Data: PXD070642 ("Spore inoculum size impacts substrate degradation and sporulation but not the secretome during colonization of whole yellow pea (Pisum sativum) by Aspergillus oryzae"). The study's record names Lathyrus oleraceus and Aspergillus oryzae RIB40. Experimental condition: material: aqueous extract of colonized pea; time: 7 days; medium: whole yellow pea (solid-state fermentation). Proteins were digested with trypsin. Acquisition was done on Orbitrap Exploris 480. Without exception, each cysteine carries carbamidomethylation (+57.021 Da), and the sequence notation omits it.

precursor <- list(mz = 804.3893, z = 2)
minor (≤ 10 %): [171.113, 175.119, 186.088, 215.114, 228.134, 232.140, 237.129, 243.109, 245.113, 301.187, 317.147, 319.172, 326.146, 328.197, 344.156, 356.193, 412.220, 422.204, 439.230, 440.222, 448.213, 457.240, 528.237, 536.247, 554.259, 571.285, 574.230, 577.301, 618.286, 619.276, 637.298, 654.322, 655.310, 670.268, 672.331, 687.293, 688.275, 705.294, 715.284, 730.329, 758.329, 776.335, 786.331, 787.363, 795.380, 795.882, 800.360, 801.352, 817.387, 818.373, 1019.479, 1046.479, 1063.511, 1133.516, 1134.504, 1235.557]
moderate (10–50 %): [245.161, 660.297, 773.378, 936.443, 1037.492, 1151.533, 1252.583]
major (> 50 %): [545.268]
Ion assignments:
y1: 175.119
y2: 232.140
y3: 319.172
y4: 448.213
y5: 545.268
y6: 660.297
y7: 773.378
y8: 936.443
y9: 1037.492
y10: 1151.533
y11: 1252.583
b2: 171.113
b3: 228.134
b4: 356.193
b5: 457.240
b6: 571.285
b7: 672.331
b10: 1063.511
y2-NH3: 215.114
y5-NH3: 528.237
y9-H2O: 1019.479
y10-H2O: 1133.516
y10-NH3: 1134.504
y11-NH3: 1235.557
y11-NH3++: 618.286
b5-H2O: 439.230
b6-NH3: 554.259
b7-H2O: 654.322
b7-NH3: 655.310
b8-H2O: 817.387
b8-NH3: 818.373
b10-NH3: 1046.479
a4: 328.197
precursor-H2O++: 795.380
internal GQ: 186.088
internal GGQ: 243.109
internal TNT: 317.147
internal QTN-H2O: 326.146
internal QTN: 344.156
Matches:
  LGGQTNTYIDPESGR - secure
Modified residues: none
Elemental formula: C67H106N20O26
From protein: DNA, SC020 (AO090020000381, Q2U4D9)
Taxon: Aspergillus oryzae
Stretches of unproven order: L1-G2